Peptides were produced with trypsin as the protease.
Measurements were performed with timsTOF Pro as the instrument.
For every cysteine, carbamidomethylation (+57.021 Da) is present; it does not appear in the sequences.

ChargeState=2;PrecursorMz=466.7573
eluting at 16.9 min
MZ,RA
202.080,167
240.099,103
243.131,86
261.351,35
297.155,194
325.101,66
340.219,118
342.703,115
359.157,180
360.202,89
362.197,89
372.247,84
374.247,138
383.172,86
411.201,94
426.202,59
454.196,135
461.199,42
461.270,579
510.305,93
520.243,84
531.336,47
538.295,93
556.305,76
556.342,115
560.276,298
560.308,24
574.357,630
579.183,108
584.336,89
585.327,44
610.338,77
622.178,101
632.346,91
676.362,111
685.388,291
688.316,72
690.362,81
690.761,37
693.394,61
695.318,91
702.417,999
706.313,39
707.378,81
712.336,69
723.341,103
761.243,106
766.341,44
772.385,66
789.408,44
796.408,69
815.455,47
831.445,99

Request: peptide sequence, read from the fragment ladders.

Charge 2+ and m/z 466.7573 put the neutral mass of the precursor at 931.500 Da.

y fragments, read from the C-terminus, starting with one water and one proton (19.018):
y 374.247: +355.229 = an unresolved gap
y 461.270: +87.023 = S
y 574.357: +113.087 = L/I
y 702.417: +128.060 = Q
y 831.445: +129.028 = E
Taking the last y ion from MH+ leaves 101.06 = T

Combined: TEQLS[355.229 Da]. These steps give only the mass of each gap. Any L could be I.

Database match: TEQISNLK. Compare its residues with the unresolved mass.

- NLK: calculated 355.222, observed 355.229
The peptide's calculated mass is 931.497 Da.

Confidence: very strong
Interpreted peaks:
- y3, 374.247
- y4, 461.270
- y5, 574.357
- y6, 702.417
- y7, 831.445
- b3, 359.157
- y5-H2O, 556.342
- y6-NH3, 685.388
- y6-H2O++, 342.703